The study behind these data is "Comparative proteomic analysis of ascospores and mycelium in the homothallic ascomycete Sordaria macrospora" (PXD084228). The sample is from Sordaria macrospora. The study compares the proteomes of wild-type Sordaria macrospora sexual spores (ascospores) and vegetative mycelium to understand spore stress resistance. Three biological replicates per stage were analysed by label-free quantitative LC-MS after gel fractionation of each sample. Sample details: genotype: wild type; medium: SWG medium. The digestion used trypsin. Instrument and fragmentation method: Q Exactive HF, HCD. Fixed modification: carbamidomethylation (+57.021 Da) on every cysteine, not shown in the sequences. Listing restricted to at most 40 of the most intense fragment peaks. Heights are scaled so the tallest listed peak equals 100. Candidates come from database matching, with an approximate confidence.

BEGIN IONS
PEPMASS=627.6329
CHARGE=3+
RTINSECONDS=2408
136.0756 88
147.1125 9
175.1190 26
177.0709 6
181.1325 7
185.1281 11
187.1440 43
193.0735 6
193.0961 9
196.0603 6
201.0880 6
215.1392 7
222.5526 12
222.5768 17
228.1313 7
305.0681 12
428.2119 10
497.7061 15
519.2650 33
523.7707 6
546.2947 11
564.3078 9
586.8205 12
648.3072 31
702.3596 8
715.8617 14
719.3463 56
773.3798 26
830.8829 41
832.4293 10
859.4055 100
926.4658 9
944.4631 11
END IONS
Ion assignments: 175.12 y1 +R; 546.29 y5; 586.82 y10++; 715.86 y12++ +EE; 773.38 y13++ +D; 830.88 y14++ +D; 859.41 y15++ +G; 193.10 a2; 136.08 Y immonium
Proposed sequence: YGDDEELREVESNAVR (confidence 90%)
PTMs: none; Error: +11.7 ppm; Explained intensity: 48%; Measured neutral mass: 1879.877 Da; Stretches of unproven order: L7-E11, S12-V15